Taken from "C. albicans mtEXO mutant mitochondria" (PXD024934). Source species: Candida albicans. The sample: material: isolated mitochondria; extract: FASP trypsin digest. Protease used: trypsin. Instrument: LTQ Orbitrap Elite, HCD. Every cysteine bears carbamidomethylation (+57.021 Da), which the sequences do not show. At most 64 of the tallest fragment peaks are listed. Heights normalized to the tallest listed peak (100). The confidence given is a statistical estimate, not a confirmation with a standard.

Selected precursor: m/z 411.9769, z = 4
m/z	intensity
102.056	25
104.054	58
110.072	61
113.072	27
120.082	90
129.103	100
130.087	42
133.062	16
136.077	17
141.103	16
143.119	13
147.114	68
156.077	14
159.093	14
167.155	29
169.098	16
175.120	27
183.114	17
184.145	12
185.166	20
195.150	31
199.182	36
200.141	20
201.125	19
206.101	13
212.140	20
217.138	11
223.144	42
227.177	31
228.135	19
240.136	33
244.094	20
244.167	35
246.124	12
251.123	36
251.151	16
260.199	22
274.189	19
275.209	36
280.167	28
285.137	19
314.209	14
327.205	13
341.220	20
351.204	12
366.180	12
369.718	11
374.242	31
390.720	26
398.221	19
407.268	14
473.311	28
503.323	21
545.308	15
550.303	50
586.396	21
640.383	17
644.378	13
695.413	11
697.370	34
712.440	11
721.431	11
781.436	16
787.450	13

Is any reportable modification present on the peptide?
Nope.

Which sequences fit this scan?
ILNESGMLFHLDKK [almost certain, 99%]

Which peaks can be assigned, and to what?
102.06 → immonium E
104.05 → immonium M
110.07 → immonium H
120.08 → immonium F
129.10 → y1-H2O
130.09 → y1-NH3
147.11 → y1
199.18 → a2
227.18 → b2
275.21 → y2
341.22 → b3
366.18 → int(HLD)
398.22 → int(LFH)
503.32 → y4
640.38 → y5
787.45 → y6

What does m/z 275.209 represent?
The identity of the m/z 275.209 peak is y2: the last 2 residues (KK), charge 1+.

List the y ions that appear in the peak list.
y1, y2, y4, y5 and y6.

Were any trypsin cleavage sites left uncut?
Total missed: 1 (after K13).